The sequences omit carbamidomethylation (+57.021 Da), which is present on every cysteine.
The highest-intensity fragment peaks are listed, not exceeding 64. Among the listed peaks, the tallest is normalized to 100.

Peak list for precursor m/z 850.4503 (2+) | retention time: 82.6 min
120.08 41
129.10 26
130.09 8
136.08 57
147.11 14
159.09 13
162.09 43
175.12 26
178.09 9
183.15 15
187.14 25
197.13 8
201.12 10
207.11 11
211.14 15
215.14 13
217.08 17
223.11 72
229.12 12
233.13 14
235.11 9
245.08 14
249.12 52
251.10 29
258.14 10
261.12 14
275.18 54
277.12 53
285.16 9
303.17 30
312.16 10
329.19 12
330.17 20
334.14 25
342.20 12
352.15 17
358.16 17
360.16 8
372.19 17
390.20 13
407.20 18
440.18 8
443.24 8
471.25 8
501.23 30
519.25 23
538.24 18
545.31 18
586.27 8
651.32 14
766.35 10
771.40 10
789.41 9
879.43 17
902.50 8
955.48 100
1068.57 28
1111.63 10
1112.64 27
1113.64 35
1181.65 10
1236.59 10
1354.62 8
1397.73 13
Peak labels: y1 +R 175.12 | y5 545.31 | y7 +PE 771.40 | y9 +PS 955.48 | y10 +L 1068.57 | y11 +I 1181.65 | y13 +SE 1397.73 | b2 +(+42.01)-FI 303.17 | b3 +S 390.20 | b4 +E 519.25 | b2-18 285.16 | b3-18 372.19 | b4-18 501.23 | a1 162.09 | a2 275.18 | internal-ISE 330.17 | imm F 120.08
Hits:
1. (+42.01)-FISEILPSPEGALER | likely, 75%
Observed mass: 1698.886 Da

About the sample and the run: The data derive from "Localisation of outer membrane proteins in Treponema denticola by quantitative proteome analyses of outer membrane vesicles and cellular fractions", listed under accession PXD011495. The sample under study is from Treponema denticola ATCC 35405. The sample: strain: ATCC 35405. Proteolytic enzyme: trypsin. The measurements used Q Exactive as the mass spectrometer and HCD for fragmentation.